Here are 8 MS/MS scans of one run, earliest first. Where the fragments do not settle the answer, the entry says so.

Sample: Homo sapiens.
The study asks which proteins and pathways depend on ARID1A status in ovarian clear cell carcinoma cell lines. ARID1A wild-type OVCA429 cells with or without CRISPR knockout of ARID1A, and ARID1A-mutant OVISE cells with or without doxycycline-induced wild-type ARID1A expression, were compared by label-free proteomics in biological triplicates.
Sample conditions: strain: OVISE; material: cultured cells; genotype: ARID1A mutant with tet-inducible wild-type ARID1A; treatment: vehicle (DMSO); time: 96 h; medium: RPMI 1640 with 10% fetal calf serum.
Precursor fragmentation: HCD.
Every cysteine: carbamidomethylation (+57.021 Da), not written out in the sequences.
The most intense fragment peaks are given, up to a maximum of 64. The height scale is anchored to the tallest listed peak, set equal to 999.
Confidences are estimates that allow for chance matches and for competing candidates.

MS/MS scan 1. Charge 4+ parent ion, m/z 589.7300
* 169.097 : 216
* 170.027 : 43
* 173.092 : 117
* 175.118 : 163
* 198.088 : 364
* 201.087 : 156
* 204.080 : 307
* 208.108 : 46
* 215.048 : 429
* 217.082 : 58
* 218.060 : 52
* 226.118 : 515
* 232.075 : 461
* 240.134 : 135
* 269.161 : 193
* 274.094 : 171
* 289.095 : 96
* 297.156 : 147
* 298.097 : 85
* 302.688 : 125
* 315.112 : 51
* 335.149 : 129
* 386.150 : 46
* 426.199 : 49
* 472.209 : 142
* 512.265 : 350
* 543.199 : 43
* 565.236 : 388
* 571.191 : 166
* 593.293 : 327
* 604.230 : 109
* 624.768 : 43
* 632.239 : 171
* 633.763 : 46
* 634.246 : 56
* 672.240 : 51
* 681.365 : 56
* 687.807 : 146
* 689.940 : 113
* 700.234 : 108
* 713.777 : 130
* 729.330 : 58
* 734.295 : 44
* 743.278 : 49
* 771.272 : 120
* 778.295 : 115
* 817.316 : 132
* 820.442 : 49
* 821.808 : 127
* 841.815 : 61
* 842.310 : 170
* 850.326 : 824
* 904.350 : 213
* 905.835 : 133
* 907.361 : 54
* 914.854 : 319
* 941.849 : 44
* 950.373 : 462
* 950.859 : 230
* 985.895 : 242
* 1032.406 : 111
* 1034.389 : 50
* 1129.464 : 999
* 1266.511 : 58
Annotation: [(175.12, "y1 +R"), (335.15, "y2 +C"), (472.21, "y3 +H"), (632.24, "y4 +C"), (817.32, "y6 +GQ"), (904.35, "y7 +S"), (1032.41, "y8 +Q"), (1129.46, "y9 +P"), (565.24, "y9^2+"), (1266.51, "y10 +H"), (633.76, "y10^2+"), (713.78, "y11^2+ +C"), (778.30, "y12^2+ +E"), (821.81, "y13^2+ +S"), (850.33, "y14^2+ +G"), (914.85, "y15^2+ +E"), (950.37, "y16^2+ +A"), (985.90, "y17^2+ +A"), (689.94, "y18^3+ +P"), (232.08, "b2 +AC"), (289.10, "b3 +G"), (386.15, "b4 +P"), (743.28, "y5-NH3"), (624.77, "y10-H2O^2+"), (841.82, "y14-NH3^2+"), (905.84, "y15-H2O^2+"), (941.85, "y16-NH3^2+"), (204.08, "a2"), (169.10, "internal PA"), (173.09, "internal AE-CO"), (201.09, "internal AE"), (217.08, "internal SE"), (218.06, "internal CG"), (226.12, "internal PQ"), (240.13, "internal PAA"), (297.16, "internal GPAA"), (298.10, "internal CH"), (315.11, "internal CGP"), (426.20, "internal PAAEG")]
Sequence: ACGPAAEGSECHPQSGQCHCR
Certainty: near certain

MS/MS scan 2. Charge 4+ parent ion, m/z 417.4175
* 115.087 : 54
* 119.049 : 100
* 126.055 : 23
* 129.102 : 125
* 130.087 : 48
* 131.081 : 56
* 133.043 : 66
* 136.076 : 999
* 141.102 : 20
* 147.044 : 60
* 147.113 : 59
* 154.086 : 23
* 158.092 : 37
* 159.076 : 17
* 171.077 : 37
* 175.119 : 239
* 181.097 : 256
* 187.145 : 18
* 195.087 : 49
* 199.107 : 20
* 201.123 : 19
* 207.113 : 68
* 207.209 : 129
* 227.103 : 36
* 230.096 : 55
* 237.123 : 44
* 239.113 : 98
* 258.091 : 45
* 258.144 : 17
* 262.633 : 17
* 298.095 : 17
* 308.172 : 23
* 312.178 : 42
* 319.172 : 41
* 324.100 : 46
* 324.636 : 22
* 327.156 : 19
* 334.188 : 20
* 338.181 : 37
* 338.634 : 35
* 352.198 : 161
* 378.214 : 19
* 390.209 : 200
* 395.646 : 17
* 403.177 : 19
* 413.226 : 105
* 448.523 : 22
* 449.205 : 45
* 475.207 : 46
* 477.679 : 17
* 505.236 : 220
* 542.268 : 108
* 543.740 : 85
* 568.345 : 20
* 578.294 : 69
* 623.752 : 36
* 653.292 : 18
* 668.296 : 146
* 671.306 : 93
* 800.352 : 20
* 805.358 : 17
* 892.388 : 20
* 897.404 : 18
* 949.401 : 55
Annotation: [(175.12, "y1 +R"), (319.17, "y3 +SG"), (390.21, "y4 +A"), (505.24, "y5 +D"), (668.30, "y6 +Y"), (805.36, "y7 +H"), (403.18, "y7^2+"), (892.39, "y8 +S"), (949.40, "y9 +G"), (475.21, "y9^2+"), (543.74, "y10^2+ +H"), (623.75, "y11^2+ +C"), (448.52, "y12^3+ +P"), (324.10, "b2 +YC"), (158.09, "y1-NH3"), (131.08, "internal AS-CO"), (159.08, "internal AS"), (195.09, "internal HG"), (230.10, "internal CP-CO"), (258.09, "internal CP"), (298.10, "internal CH"), (133.04, "immonium C(cam)"), (136.08, "immonium Y")]
Sequence: YCPCHGSHYDASGR
Certainty: near certain

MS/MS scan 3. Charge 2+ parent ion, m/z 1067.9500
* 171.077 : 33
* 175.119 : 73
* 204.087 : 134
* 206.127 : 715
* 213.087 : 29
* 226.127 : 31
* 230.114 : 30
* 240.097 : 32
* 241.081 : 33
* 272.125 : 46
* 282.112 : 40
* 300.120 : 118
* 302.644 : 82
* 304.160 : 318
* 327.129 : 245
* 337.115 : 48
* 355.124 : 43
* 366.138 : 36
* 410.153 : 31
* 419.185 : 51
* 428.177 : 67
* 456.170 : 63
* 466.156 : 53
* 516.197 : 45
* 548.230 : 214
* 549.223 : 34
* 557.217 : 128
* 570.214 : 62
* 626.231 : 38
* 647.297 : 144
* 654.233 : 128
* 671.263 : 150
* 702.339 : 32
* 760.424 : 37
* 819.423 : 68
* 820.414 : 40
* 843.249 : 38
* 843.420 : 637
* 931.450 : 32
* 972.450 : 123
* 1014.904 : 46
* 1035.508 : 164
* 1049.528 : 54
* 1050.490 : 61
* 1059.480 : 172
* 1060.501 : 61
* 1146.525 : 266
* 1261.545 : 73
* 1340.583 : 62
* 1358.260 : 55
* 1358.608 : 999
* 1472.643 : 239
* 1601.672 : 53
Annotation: [(175.12, "y1 +R"), (304.16, "y2 +E"), (419.19, "y3 +D"), (548.23, "y4 +E"), (647.30, "y5 +V"), (843.42, "y7 +PV"), (972.45, "y8 +E"), (1059.48, "y9 +S"), (1146.53, "y10 +S"), (1261.55, "y11 +D"), (1358.61, "y12 +P"), (1472.64, "y13 +N"), (1601.67, "y14 +E"), (1340.58, "y12-H2O"), (213.09, "b2-CH4SO"), (300.12, "internal PDS"), (327.13, "internal NPD"), (456.17, "internal ENPD")]
Sequence: (ac)-M(ox)SEQENPDSSEPVVEDER
Certainty: very likely

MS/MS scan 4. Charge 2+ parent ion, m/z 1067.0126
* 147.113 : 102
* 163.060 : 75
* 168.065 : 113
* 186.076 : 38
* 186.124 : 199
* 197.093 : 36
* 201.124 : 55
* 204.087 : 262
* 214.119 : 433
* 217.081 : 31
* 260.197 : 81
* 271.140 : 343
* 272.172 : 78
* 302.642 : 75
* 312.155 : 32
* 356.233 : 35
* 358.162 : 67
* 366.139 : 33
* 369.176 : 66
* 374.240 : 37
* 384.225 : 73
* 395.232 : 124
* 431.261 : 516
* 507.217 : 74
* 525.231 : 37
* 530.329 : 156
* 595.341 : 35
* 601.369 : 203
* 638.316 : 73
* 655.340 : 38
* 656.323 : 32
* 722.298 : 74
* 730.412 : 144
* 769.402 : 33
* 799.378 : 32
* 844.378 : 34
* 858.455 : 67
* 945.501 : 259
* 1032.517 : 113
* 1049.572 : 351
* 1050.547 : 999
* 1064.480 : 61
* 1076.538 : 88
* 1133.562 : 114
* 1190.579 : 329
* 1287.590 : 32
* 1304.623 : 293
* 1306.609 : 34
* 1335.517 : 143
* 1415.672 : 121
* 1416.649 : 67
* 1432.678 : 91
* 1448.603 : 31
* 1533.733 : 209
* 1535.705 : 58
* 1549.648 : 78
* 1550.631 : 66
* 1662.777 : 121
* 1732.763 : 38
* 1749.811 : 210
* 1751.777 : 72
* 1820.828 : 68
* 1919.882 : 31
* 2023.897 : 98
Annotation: [(147.11, "y1 +K"), (260.20, "y2 +I"), (374.24, "y3 +N"), (431.26, "y4 +G"), (530.33, "y5 +V"), (601.37, "y6 +A"), (730.41, "y7 +E"), (945.50, "y9 +SQ"), (1076.54, "y10 +M"), (1133.56, "y11 +G"), (1190.58, "y12 +G"), (1304.62, "y13 +N"), (1432.68, "y14 +Q"), (1533.73, "y15 +T"), (1662.78, "y16 +E"), (1749.81, "y17 +S"), (214.12, "b2 +NV"), (271.14, "b3 +G"), (384.23, "b4 +L"), (1287.59, "y13-NH3"), (197.09, "b2-NH3"), (186.12, "a2"), (201.12, "internal LS"), (217.08, "internal SE")]
Sequence: NVGLSETQNGGMSQEAVGNIK
Certainty: near certain

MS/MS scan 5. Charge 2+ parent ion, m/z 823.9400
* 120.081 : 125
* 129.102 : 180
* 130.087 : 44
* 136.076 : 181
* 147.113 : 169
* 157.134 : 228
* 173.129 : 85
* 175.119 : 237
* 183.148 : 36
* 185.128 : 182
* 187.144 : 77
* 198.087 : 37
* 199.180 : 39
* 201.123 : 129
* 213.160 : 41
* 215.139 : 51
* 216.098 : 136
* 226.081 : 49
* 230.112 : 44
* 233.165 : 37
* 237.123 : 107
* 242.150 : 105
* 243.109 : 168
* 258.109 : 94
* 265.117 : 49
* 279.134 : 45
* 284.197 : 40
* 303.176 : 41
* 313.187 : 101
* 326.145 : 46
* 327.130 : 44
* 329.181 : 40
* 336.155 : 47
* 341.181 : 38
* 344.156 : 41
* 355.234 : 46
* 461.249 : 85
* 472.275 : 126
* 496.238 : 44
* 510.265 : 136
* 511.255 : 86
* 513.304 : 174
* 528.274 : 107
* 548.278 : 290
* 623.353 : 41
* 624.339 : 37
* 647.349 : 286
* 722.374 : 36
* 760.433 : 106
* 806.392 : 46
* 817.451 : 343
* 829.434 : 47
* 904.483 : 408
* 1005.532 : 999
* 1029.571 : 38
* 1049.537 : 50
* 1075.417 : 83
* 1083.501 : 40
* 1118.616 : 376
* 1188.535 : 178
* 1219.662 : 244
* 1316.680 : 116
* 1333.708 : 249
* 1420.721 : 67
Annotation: [(175.12, "y1 +R"), (303.18, "y2 +Q"), (461.25, "y4 +SA"), (548.28, "y5 +S"), (647.35, "y6 +V"), (760.43, "y7 +I"), (817.45, "y8 +G"), (904.48, "y9 +S"), (1005.53, "y10 +T"), (1118.62, "y11 +I"), (1219.66, "y12 +T"), (1333.71, "y13 +N"), (185.13, "b2 +AL"), (313.19, "b3 +Q"), (528.27, "b5 +NT"), (829.43, "b8 +ITS"), (1316.68, "y13-NH3"), (722.37, "y14-H2O^2+"), (510.27, "b5-H2O"), (511.26, "b5-NH3"), (623.35, "b6-H2O"), (624.34, "b6-NH3"), (157.13, "a2"), (187.14, "internal TI-CO"), (198.09, "internal NT-H2O"), (213.16, "internal IV"), (215.14, "internal TI"), (216.10, "internal NT"), (242.15, "internal LQ"), (243.11, "internal QN"), (326.15, "internal QNT-H2O"), (329.18, "internal NTI"), (344.16, "internal QNT")]
Sequence: ALQNTITSGIVSSAQR picked at isotope +1
Certainty: very likely

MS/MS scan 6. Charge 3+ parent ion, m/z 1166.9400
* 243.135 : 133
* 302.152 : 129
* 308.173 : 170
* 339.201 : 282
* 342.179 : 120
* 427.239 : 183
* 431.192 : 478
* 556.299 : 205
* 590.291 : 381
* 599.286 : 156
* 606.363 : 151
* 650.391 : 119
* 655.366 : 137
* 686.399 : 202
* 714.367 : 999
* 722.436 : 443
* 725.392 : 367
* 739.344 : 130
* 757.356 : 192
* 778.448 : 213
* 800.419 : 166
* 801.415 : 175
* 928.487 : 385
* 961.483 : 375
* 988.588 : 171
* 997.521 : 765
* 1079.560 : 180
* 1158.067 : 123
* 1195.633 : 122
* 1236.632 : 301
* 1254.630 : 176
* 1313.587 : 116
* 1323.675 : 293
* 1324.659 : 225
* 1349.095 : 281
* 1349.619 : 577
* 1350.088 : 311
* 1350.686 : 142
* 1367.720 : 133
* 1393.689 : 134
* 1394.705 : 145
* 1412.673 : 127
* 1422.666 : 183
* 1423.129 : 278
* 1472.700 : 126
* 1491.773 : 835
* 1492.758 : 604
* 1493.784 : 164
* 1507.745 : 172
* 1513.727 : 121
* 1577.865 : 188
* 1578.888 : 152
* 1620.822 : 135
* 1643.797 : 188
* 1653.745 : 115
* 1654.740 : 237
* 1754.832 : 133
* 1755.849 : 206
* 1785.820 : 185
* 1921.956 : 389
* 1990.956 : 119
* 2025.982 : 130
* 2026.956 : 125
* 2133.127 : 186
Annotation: [(714.37, "y6"), (997.52, "y9 +PSV"), (1236.63, "y12 +APA"), (1323.68, "y13 +S"), (1394.71, "y14 +A"), (1491.77, "y15 +P"), (1620.82, "y16 +E"), (1921.96, "y19 +PGF"), (961.48, "y19^2+"), (590.29, "b5"), (800.42, "b7 +PI"), (928.49, "b8 +Q"), (1195.63, "b11 +PAV"), (1367.72, "b13 +TA"), (1577.87, "b15 +PI"), (1079.56, "b10-NH3"), (1350.69, "b13-NH3"), (302.15, "internal PGF"), (339.20, "internal PIQ"), (431.19, "internal PGFE"), (606.36, "internal PIQPAV")]
Sequence: VQQAYPIQPAVTAPIPGFEPASAPAPSVPAWQGR
Certainty: very likely

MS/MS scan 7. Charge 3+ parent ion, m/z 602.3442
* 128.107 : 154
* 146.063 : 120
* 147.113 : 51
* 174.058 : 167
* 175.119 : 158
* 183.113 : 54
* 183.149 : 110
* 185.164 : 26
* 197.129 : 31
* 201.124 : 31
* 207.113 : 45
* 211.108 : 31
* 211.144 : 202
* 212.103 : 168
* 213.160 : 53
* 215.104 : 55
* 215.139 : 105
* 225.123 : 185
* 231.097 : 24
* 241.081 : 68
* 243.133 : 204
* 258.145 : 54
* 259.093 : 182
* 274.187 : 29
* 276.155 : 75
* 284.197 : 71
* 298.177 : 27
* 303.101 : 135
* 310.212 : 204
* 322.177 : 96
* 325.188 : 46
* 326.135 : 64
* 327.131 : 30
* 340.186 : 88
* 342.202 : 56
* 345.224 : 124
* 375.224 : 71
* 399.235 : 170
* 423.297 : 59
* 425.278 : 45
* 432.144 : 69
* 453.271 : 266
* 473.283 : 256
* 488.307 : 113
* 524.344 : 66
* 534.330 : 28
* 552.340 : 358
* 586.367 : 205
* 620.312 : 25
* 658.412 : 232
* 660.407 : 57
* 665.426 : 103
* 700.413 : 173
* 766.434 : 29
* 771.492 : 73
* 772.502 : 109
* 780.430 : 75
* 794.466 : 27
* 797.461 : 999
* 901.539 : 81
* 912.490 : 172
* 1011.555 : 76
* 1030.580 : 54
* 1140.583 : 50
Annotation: [(175.12, "y1 +R"), (274.19, "y2 +V"), (345.22, "y3 +A"), (473.28, "y4 +Q"), (586.37, "y5 +I"), (700.41, "y6 +N"), (797.46, "y7 +P"), (399.24, "y7^2+"), (912.49, "y8 +D"), (1011.56, "y9 +V"), (243.13, "b2 +(ac)-LS"), (340.19, "b3 +P"), (453.27, "b4 +L"), (552.34, "b5 +V"), (665.43, "b6 +L"), (794.47, "b7 +E"), (780.43, "y7-NH3"), (225.12, "b2-H2O"), (322.18, "b3-H2O"), (534.33, "b5-H2O"), (128.11, "a1"), (215.14, "a2"), (425.28, "a4"), (524.34, "a5"), (183.15, "internal PL-CO"), (185.16, "internal LV-CO"), (211.14, "internal PL"), (212.10, "internal PN"), (213.16, "internal LV"), (215.10, "internal VD"), (298.18, "internal SPL"), (310.21, "internal PLV"), (325.19, "internal PNI"), (327.13, "internal DPN"), (342.20, "internal VLE"), (423.30, "internal PLVL")]
Sequence: (ac)-LSPLVLEVDPNIQAVR
Certainty: near certain

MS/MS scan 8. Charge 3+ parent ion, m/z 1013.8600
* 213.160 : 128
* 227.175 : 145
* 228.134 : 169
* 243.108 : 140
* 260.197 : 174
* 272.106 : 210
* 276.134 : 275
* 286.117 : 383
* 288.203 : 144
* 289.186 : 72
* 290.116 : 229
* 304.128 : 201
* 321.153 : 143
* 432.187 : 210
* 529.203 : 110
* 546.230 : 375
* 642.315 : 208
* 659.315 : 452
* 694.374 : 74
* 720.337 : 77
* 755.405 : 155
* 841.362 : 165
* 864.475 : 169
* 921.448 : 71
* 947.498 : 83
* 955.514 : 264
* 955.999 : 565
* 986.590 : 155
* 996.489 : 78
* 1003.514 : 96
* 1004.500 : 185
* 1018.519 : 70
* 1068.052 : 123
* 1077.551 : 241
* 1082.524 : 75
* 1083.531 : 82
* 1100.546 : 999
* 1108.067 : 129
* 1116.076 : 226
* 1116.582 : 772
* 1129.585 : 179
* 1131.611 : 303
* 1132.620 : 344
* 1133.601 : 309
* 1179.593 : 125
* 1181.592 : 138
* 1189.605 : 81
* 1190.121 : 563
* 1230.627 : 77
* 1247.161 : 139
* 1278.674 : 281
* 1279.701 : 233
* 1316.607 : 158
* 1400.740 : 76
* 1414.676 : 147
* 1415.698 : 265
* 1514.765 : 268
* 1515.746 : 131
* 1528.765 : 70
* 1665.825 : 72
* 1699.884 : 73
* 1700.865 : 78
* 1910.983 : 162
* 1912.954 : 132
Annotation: [(289.19, "y3 +AAK"), (694.37, "y6 +LYE"), (864.48, "y8 +GL"), (1230.63, "y11 +THQ"), (1400.74, "y13 +GL"), (1700.87, "y16 +GQN(deam)"), (956.00, "y18^2+ +PL"), (1077.55, "y20^2+ +EN"), (1247.16, "y23^2+ +LLL"), (290.12, "b3 +MGT"), (1129.59, "b11"), (1910.98, "b19"), (947.50, "y18-NH3^2+"), (1004.50, "y19-NH3^2+"), (272.11, "b3-H2O"), (755.41, "b8-H2O"), (1108.07, "b22-H2O^2+")]
Sequence: MGTVGTLLLENPLGQN(deam)GLTHQGLLYEAAK
Certainty: toss-up
Alternative assignments: MGTVGTLLLENPLGQ(deam)NGLTHQGLLYEAAK (long shot)
Localization is not certain.